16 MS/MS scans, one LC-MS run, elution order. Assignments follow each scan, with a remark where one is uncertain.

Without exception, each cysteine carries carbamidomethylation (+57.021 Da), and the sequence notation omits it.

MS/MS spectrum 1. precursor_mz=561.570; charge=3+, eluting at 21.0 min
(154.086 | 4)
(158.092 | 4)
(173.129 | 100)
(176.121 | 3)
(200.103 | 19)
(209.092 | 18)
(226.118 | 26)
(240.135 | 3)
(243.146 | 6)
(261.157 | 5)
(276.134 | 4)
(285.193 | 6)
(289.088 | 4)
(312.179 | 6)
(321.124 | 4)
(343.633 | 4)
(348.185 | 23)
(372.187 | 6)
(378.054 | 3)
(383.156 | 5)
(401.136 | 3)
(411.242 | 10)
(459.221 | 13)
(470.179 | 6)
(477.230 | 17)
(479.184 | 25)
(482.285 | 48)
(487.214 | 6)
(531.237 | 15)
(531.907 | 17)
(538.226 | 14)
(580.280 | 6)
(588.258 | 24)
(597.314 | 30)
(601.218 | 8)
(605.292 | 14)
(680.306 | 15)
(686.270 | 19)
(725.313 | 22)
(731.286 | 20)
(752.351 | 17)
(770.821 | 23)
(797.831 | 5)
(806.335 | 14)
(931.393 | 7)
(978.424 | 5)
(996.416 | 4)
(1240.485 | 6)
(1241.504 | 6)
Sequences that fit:
- AAGLSACCKEDAVHR plus a calcium ion in place of two protons (+37.947 Da), site not determined | 0.90
Ions assigned:
158.092 y1-NH3
200.103 b3
312.179 y2
411.242 y3
482.285 y4
580.280 y5-NH3
597.314 y5
601.218 b11++
686.270 b13++
770.821 y13++
797.831 y14-NH3++
806.335 y14++

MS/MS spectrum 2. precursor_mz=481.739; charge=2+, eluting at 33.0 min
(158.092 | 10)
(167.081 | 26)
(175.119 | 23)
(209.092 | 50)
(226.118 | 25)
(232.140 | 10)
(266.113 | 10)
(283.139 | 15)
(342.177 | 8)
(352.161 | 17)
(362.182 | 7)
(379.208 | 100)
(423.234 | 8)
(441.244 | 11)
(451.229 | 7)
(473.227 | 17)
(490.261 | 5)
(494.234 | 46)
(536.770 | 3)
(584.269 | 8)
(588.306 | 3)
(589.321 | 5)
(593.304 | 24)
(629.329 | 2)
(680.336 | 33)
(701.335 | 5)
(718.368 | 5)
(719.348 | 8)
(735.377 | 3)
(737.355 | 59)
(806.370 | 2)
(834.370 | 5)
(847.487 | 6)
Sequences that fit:
- KD(-18.01)GSVDFGR | 0.60
- another sequence or form | 0.40
Ions assigned:
158.092 y1-NH3
175.119 y1
209.092 b2-NH3
226.118 b2
232.140 y2
266.113 b3-NH3
283.139 b3
352.161 b4-H2O
362.182 y3-NH3
379.208 y3
451.229 b5-H2O
473.227 prec-NH3++
494.234 y4
584.269 b6
593.304 y5
680.336 y6
719.348 y7-H2O
737.355 y7
834.370 y8

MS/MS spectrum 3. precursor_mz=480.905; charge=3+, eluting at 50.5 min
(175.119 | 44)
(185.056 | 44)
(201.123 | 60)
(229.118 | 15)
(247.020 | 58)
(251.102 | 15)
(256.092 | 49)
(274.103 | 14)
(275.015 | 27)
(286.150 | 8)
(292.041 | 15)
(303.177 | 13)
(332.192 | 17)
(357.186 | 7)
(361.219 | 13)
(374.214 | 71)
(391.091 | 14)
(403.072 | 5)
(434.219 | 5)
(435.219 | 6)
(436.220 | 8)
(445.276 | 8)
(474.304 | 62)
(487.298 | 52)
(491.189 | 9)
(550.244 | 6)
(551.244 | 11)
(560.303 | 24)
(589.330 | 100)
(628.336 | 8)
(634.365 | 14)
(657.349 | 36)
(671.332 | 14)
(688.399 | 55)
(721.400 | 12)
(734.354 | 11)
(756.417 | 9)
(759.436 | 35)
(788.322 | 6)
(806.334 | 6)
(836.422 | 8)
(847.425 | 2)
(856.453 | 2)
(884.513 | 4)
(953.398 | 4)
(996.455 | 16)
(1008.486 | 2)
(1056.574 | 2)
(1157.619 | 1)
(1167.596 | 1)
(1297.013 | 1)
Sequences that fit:
- DLSKCDSFIAQR selected as M+1 | 0.99
Formula: C60H98N18O21S
Protein's organism: Salmo salar
Residues the ladder does not order: D1-L2, S3-K4
Ions assigned:
175.119 y1
201.123 a2
229.118 b2
286.150 y2-NH3
303.177 y2
357.186 y3-NH3
374.214 y3
487.298 y4
491.189 internal-SKCD
634.365 y5
721.400 y6
788.322 b7-H2O
806.334 b7
836.422 y7
953.398 b8
996.455 y8

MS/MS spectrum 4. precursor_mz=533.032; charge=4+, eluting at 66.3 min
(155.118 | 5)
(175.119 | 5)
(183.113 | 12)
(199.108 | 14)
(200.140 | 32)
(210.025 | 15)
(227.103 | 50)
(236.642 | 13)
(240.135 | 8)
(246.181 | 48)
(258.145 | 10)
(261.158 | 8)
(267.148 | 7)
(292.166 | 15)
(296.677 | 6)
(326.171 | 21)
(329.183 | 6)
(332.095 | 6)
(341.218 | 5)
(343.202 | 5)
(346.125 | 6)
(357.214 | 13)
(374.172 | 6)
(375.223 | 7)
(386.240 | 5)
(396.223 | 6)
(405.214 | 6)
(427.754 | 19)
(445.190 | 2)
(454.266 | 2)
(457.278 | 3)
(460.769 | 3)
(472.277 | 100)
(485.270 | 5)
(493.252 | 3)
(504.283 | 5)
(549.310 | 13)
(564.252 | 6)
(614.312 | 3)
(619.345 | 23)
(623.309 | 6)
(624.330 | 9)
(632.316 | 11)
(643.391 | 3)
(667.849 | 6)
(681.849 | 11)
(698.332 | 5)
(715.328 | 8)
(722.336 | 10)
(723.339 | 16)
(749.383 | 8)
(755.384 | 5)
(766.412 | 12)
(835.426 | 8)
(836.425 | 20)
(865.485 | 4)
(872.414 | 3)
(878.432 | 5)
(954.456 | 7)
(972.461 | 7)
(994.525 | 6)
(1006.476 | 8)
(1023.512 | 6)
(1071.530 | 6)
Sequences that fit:
- YKSGLAEEQKEVFFPEVK selected as M+1 | 0.99
Formula: C99H150N22O30
Protein's organism: Salmo salar
Residues the ladder does not order: Y1-K2, S3-L5, A6-E7, V17-K18
Ions assigned:
199.108 internal-PE-CO
227.103 internal-PE
236.642 y4++
240.135 internal-KE-H2O
246.181 y2
258.145 internal-KE
292.166 b2
326.171 internal-PEV
329.183 internal-SGLA
357.214 y3-H2O
374.172 internal-FPE
375.223 y3
386.240 internal-KSGL
454.266 y4-H2O
472.277 y4
485.270 internal-QKEV
504.283 internal-KEVF
549.310 b5
619.345 y5
623.309 b11-H2O++
632.316 b11++
681.849 b12++
749.383 b7
755.384 b13++
766.412 y6
865.485 y7
878.432 b8
994.525 y8
1006.476 b9

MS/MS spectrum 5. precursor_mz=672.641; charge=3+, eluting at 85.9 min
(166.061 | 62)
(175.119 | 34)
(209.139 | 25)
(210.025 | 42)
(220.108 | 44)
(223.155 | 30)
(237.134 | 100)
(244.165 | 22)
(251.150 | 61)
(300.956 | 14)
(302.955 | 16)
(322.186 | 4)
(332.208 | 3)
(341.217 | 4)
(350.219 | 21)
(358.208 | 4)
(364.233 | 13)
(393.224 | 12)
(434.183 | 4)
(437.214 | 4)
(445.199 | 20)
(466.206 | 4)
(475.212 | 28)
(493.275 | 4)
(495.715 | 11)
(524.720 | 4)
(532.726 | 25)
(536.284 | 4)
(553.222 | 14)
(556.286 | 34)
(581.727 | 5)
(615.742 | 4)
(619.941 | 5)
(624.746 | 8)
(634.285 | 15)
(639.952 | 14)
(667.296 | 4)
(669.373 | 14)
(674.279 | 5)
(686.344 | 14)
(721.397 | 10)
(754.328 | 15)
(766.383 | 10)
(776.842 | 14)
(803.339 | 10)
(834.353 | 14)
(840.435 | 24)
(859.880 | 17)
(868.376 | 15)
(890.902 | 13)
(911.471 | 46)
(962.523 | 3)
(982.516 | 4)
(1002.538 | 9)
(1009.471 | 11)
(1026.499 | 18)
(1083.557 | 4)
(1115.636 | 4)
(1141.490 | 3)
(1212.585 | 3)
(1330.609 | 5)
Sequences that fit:
- VHLDAITSDDAGNIYAFR + a calcium ion in place of two protons (+37.947 Da) (site open) | 0.90
Protein's organism: Salmo salar
Ions assigned:
175.119 y1
209.139 a2
223.155 internal-HL-CO
237.134 b2
251.150 internal-HL
322.186 y2
332.208 b3-H2O
350.219 b3
393.224 y3
437.214 internal-HLDA
495.715 b9++
536.284 b5
553.222 b10++
556.286 y4
581.727 y10-NH3++
624.746 y11-H2O++
669.373 y5
674.279 b13++
766.383 y6-NH3
803.339 b15-H2O++
840.435 y7
911.471 y8
1009.471 y9-NH3
1026.499 y9

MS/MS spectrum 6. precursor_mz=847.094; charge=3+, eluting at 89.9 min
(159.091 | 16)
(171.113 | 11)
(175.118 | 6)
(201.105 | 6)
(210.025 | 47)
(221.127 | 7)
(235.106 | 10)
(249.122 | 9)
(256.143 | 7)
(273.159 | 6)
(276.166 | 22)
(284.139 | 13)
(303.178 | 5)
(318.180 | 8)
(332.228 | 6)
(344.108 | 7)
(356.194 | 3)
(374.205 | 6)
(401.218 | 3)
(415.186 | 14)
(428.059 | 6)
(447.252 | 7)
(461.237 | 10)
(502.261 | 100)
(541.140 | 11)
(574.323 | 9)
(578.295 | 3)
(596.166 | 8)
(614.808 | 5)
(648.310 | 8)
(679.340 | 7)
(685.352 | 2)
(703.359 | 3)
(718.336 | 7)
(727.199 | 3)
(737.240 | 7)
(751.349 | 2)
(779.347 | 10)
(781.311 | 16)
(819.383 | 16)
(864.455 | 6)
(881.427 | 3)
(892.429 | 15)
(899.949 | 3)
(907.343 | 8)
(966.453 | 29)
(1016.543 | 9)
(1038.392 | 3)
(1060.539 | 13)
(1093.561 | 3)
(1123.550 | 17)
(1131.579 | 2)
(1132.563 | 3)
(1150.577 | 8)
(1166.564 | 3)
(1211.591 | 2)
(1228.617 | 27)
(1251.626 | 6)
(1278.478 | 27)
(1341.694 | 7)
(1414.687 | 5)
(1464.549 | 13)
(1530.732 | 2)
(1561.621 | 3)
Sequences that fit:
- VAFTPGVAEGHMLPDGGSLQLGQEK selected as M+1 | 0.90
Formula: C111H176N30O36S
Residues the ladder does not order: V1-A2, P5-M12, G16-Q20, G22-K25
Ions assigned:
171.113 b2
318.180 b3
401.218 b4-H2O
461.237 y4
574.323 y5
614.808 y12++
685.352 y6-NH3
1016.543 y10
1060.539 y21++
1123.550 b23-NH3++
1131.579 y11
1211.591 y12-NH3
1228.617 y12
1341.694 y13

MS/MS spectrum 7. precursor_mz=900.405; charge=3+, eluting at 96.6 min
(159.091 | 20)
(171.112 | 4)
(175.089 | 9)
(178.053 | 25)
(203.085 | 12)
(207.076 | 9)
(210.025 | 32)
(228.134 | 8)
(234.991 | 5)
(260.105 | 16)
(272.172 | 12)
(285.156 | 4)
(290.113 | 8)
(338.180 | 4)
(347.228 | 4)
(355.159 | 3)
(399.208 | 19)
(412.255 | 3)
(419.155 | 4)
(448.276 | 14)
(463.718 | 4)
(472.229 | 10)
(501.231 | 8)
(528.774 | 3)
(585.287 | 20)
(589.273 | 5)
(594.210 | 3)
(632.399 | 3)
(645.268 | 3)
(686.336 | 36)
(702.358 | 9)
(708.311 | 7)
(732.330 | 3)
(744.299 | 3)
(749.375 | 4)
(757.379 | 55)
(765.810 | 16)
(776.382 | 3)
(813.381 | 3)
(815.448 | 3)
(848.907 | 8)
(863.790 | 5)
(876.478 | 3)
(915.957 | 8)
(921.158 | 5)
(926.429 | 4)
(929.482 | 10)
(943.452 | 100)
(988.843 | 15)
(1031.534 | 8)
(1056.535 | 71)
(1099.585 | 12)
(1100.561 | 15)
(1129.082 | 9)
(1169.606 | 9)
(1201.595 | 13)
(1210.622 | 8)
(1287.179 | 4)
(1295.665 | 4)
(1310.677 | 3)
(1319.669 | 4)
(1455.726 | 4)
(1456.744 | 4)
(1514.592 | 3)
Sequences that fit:
- (+43.01)-YTEKDAGESGYDNGIIWATWHSR | 0.40
- another sequence or form | 0.60
Ions assigned:
159.091 immonium W
171.112 internal-GI
207.076 b1
285.156 internal-NGI
290.113 b2-H2O
399.208 y3
419.155 b3-H2O
463.718 y7-NH3++
472.229 y7++
528.774 y8++
585.287 y4
686.336 y5
757.379 y6
765.810 b14++
926.429 y7-NH3
943.452 y7
1056.535 y8
1169.606 y9
1455.726 y12

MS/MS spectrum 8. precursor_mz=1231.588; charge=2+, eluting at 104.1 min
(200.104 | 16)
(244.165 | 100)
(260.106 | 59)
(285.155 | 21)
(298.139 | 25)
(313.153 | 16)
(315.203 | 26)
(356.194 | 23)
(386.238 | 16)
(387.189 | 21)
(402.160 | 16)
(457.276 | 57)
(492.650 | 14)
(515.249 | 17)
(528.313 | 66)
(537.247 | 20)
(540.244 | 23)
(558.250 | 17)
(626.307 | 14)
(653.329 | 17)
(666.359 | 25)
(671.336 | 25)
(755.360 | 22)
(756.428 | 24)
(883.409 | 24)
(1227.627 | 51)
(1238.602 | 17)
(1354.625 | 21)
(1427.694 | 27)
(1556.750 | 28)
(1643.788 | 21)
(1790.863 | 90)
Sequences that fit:
- LSDAQGVFSEAENEEVEVAAAAPK selected as M+1 | 0.99
Formula: C105H165N27O41
Protein's organism: Salmo salar
Residues the ladder does not order: L1-A4, G6-V7, A11-E12, N13-V16, E17-V18, P23-K24
Ions assigned:
200.104 internal-AQ
244.165 y2
285.155 internal-QGV
298.139 b3-H2O
315.203 y3
356.194 internal-AQGV
386.238 y4
387.189 b4
402.160 internal-SDAQ
457.276 y5
515.249 b5
528.313 y6
653.329 b7-H2O
671.336 b7
756.428 y8
1227.627 y12
1427.694 y14
1556.750 y15
1643.788 y16
1790.863 y17

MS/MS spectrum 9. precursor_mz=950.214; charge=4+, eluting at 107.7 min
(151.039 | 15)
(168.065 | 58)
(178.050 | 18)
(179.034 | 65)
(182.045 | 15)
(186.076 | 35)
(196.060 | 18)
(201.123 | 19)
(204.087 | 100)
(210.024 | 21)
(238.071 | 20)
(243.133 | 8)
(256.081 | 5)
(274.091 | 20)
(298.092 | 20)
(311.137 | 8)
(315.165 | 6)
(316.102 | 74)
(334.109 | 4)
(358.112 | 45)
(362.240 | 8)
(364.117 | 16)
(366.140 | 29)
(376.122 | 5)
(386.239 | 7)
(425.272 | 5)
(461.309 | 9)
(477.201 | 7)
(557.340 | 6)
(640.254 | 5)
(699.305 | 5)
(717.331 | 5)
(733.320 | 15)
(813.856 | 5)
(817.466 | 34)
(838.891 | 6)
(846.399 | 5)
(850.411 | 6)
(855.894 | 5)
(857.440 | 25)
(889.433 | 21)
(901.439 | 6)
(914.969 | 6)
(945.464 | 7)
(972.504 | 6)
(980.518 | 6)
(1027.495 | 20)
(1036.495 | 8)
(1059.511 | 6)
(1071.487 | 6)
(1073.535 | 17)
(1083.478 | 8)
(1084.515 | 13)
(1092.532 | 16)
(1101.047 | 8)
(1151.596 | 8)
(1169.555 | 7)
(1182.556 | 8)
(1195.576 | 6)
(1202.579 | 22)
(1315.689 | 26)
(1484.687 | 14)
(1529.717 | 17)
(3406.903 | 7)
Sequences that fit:
- LSNVNQMEHGETGVVFYLTM(+15.99)DVLETDCHVVSKK selected as M+2 | 0.90
Formula: C163H259N43O55S3
Protein's organism: Salmo salar
Residues the ladder does not order: L1-S2, V4-G13, Y17-L18, M20-V22, D26-V29, S31-K33
Ions assigned:
201.123 b2
315.165 b3
362.240 y3
461.309 y4
699.305 b13++
838.891 y14++
889.433 y15++
945.464 prec-NH3++++
972.504 y8
1027.495 y17++
1073.535 y9
1092.532 y18-NH3++
1101.047 y18++
1182.556 b21-H2O++
1202.579 y10
1315.689 y11

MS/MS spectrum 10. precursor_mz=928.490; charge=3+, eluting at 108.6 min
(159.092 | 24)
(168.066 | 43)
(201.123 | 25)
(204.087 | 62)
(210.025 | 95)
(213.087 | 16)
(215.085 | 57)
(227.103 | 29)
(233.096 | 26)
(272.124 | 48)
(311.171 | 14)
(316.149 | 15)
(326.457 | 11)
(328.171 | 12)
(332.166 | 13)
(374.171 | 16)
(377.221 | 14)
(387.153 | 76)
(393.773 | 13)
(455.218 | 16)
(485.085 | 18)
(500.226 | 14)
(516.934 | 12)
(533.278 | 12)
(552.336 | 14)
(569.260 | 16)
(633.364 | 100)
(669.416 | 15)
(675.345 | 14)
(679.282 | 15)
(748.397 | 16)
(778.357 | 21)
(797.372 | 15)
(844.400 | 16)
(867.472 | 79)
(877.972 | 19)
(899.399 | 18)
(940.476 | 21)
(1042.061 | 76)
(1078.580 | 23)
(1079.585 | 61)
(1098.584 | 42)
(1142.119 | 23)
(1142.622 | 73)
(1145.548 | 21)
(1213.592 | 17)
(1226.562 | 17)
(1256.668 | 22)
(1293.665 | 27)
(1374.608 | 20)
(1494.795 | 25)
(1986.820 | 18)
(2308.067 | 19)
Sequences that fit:
- N(+0.98)GVDLSIGSALFLHNTFKPHPEFLK selected as M+1 | 0.90
Formula: C130H196N32O36
Protein's organism: Salmo salar
Residues the ladder does not order: N1-V3, G8-S9, A10-L11, F12-L13, H14-T16, F17-K18, P19-H20, P21-K25
Ions assigned:
272.124 b3
316.149 internal-DLS
374.171 internal-PEF
377.221 internal-TFK
387.153 b4
500.226 b5
569.260 b6-H2O
633.364 y5
844.400 b9
867.472 y7
877.972 y14++
1042.061 y18++
1098.584 y19++
1142.119 y20++
1142.622 y9
1494.795 y12

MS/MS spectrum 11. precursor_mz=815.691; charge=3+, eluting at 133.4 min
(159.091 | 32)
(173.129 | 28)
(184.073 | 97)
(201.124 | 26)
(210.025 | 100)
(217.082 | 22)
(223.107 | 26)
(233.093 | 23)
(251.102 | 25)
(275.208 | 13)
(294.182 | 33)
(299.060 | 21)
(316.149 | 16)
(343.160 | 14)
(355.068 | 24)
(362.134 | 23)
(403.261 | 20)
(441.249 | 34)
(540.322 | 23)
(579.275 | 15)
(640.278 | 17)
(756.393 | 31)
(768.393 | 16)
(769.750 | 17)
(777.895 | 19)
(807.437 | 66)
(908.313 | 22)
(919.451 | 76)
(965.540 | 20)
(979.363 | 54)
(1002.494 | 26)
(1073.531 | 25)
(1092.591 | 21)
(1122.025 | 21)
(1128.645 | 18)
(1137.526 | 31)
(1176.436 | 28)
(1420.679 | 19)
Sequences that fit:
- YSEMEHMAQSLAM(+15.99)YSEVFFK selected as M+1 | 0.90
Formula: C109H158N24O34S3
Protein's organism: Salmo salar
Residues the ladder does not order: Y1-S2, E3-M7, Q9-L11, A12-M13, S15-E16, F19-K20
Ions assigned:
223.107 a2
233.093 b2-H2O
251.102 b2
294.182 y2
316.149 internal-SEV
362.134 b3-H2O
441.249 y3
540.322 y4
756.393 y6
908.313 b7
919.451 y7
979.363 b8
1002.494 y8-CH4SO
1073.531 y9-CH4SO
1137.526 y9
1176.436 b10-H2O

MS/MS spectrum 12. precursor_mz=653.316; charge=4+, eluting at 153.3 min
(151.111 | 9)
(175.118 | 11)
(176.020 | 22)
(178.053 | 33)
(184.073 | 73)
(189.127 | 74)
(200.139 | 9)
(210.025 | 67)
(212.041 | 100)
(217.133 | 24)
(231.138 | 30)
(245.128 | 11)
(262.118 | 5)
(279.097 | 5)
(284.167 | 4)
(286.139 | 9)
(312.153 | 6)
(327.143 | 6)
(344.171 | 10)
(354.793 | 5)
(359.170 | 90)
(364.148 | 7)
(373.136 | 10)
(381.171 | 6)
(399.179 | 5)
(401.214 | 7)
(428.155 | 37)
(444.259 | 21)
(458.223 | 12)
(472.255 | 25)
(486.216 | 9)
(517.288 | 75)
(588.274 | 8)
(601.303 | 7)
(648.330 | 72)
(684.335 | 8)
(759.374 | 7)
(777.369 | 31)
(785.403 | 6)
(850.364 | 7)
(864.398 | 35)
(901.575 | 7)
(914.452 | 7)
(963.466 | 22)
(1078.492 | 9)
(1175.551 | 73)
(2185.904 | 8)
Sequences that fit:
- AEDGIFTDIPFNIPDVSEMGVWR selected as M+2 | 0.85
- another sequence or form | 0.15
Formula: C118H174N28O37S
Protein's organism: Salmo salar
Residues the ladder does not order: A1-G4, F6-I13, G20-W22
Ions assigned:
175.118 y1
286.139 internal-DGI
312.153 internal-PDV
344.171 y2-NH3
359.170 internal-PFN
364.148 internal-FTD
373.136 b4
458.223 a5
472.255 internal-IPFN
486.216 b5
517.288 y4
588.274 y10++
648.330 y5
684.335 internal-PFNIPD
777.369 y6
864.398 y7
963.466 y8
1078.492 y9
1175.551 y10

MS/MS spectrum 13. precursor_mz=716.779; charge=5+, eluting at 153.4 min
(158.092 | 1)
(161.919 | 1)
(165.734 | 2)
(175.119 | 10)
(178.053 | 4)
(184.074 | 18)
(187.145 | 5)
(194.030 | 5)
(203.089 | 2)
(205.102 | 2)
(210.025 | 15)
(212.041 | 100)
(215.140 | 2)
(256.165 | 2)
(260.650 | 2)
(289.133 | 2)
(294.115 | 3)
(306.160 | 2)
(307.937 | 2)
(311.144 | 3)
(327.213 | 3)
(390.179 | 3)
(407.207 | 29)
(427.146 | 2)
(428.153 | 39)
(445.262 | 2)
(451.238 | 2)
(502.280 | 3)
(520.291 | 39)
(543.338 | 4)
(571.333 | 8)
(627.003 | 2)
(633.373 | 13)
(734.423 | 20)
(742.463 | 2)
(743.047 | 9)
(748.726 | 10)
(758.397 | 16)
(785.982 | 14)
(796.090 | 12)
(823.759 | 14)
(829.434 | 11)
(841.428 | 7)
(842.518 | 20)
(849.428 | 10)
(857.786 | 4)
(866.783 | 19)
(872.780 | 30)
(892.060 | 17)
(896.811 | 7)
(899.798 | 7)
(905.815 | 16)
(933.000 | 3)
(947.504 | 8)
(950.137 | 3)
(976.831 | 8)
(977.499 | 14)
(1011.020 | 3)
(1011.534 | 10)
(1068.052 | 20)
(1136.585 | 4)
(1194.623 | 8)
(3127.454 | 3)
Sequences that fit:
- GRIPFYDQYGVIRDVIQNHLTEVMTLLTMR selected as M+1 | 0.99
Formula: C160H256N44O45S2
Protein's organism: Salmo salar
Residues the ladder does not order: G1-I3, P4-F5, Y6-D7, Q8-Q17, E22-M24
Ions assigned:
158.092 y1-NH3
175.119 y1
260.650 y4++
289.133 y2-NH3
306.160 y2
327.213 b3
390.179 y3-NH3
407.207 y3
502.280 y4-H2O
520.291 y4
543.338 a5
571.333 b5
633.373 y5
734.423 y6
829.434 b21+++
849.428 b7
947.504 y8-NH3
1011.020 b17++
1068.052 b18++
1136.585 b19++
1194.623 y10

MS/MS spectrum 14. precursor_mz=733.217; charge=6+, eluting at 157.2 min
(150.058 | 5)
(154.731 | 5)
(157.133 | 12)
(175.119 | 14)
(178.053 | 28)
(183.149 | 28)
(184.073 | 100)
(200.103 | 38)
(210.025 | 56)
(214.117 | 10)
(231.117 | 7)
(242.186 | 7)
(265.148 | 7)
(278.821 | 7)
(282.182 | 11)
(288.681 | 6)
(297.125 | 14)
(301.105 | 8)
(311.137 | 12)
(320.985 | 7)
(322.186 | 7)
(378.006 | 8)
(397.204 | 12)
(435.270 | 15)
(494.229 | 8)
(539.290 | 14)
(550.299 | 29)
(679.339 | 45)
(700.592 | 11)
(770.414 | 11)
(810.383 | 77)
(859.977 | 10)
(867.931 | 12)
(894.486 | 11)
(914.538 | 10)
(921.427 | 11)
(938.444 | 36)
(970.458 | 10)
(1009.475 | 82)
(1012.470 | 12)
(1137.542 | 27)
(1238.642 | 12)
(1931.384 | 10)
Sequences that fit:
- LAPLADNMQAQLKPLAENMQAQLKPLVDNVQAQMEDLFR selected as M+2 | 0.75
- another sequence or form | 0.25
Ions assigned:
157.133 a2
175.119 y1
200.103 internal-QA
214.117 internal-NV
242.186 internal-LK
282.182 b3
322.186 y2
435.270 y3
550.299 y4
679.339 y5
810.383 y6
894.486 b17-NH3++
921.427 y7-NH3
938.444 y7
1009.475 y8
1137.542 y9
1238.642 b34+++

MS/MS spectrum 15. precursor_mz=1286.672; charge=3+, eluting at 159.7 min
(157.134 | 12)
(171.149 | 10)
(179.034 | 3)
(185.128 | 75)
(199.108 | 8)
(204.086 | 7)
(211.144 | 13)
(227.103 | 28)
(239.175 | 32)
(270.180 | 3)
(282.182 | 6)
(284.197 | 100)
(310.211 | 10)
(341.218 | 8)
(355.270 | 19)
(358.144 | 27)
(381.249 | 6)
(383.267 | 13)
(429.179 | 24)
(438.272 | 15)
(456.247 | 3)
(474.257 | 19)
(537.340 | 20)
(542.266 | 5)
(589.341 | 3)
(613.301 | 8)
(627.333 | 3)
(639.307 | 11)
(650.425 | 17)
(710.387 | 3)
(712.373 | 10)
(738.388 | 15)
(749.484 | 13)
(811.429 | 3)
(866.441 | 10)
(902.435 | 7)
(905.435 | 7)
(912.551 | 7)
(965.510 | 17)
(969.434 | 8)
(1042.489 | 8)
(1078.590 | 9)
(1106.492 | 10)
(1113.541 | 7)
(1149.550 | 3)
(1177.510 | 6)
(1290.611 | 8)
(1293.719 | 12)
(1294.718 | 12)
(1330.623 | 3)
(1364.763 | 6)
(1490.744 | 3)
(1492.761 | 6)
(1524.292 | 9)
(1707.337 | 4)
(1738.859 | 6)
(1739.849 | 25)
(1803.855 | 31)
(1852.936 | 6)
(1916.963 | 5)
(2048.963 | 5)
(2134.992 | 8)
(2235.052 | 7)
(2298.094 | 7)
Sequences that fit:
- LAVVPEMAPLVQVLVYSMLPSETVIAHSM(+15.99)NFPTEK selected as M+1 | 0.65
- LAVVPEMAPVVQLLVYSMLPSETVIAHSM(+15.99)NFPTEK selected as M+1 | 0.20
- another sequence or form | 0.15
Another sequence also explains some of the peaks.
Ions assigned, assuming the first:
157.134 a2
185.128 b2
270.180 internal-AVV
282.182 internal-APL
284.197 b3
310.211 internal-PLV
341.218 internal-LVQ
355.270 a4
358.144 internal-PEM
381.249 internal-APLV
383.267 b4
429.179 internal-PEMA
438.272 internal-PLVQ
456.247 y4-H2O
474.257 y4
537.340 internal-PLVQV
627.333 internal-PSETVI
650.425 internal-PLVQVL
811.429 b8
902.435 y16++
905.435 y8-CH4SO
969.434 y8
1042.489 y9-CH4SO
1106.492 y9
1149.550 y20++
1177.510 y10
1290.611 y11
1490.744 y13
1739.849 y16-CH4SO
1803.855 y16
1852.936 y17-CH4SO
1916.963 y17
2134.992 y19
2298.094 y20

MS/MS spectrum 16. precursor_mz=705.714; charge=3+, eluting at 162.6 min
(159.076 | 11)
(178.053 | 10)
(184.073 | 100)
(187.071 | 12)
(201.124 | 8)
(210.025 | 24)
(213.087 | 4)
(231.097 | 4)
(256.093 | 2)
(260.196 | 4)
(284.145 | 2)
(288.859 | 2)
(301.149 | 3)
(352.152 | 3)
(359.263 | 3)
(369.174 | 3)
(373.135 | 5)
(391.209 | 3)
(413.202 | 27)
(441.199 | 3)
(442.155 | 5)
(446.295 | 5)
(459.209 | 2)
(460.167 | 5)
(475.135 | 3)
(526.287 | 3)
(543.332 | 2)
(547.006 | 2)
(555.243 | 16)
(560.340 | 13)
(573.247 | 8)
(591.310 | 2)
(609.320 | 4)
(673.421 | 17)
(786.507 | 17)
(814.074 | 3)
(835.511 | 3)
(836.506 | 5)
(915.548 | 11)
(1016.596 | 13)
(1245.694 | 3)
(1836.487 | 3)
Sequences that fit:
- N(+0.98)AADSIPSIDITELLNSVLK selected as M+1 | 0.90
Formula: C92H156N22O34
Protein's organism: Salmo salar
Residues the ladder does not order: N1-A2, A3-D4, P7-I11, L19-K20
Ions assigned:
159.076 a2
187.071 b2
260.196 y2
301.149 internal-NSV
359.263 y3
373.135 b4
413.202 internal-DSIP
442.155 b5-H2O
446.295 y4
459.209 internal-DITE
460.167 b5
526.287 internal-PSIDI
555.243 b6-H2O
560.340 y5
573.247 b6
673.421 y6
786.507 y7
915.548 y8
1016.596 y9

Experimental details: The sample under study is from Salmo salar. Atlantic salmon were fed a fishmeal control diet or diets with soybean meal and/or Candida utilis yeast to study distal intestine responses and plasma proteome changes. Plasma from four fish per diet (fishmeal, soybean meal, soybean meal plus 200 g/kg C. utilis, fishmeal plus 200 g/kg C. utilis) was sampled after 30 days of feeding and analysed by label-free proteomics. Sample conditions: material: blood plasma. Cleavage enzyme: trypsin. MS used: Q Exactive.